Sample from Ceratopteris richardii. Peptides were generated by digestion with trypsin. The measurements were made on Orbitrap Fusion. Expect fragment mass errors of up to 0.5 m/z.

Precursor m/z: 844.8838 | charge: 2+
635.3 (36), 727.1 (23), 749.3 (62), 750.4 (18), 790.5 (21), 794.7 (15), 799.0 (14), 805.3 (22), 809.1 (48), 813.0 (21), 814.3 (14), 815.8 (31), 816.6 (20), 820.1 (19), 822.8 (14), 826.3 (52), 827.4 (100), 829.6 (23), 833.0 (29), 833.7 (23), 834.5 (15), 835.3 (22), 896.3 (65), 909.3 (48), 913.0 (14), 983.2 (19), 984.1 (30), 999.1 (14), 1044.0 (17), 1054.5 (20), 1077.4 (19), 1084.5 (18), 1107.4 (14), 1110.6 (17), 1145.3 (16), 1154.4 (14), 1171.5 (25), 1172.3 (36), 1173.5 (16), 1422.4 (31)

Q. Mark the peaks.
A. 635.3: y5 | 749.3: y6 | 896.3: y7 | 1084.5: y9 | 1171.5: y10 | 1054.5: b10 | 750.4: y6 13C

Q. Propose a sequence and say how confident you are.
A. APVSYSTSFNPSM(ox)ER
Conf.: near certain, 99%

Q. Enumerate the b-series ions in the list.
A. b10.

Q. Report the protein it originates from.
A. Fe2OG dioxygenase domain-containing protein (KP509_02G061400, A0A8T2VDH1), residues 126 to 140.

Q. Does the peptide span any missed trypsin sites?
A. No site was missed.

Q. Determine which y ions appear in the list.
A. y5, y6, y7, y9 and y10.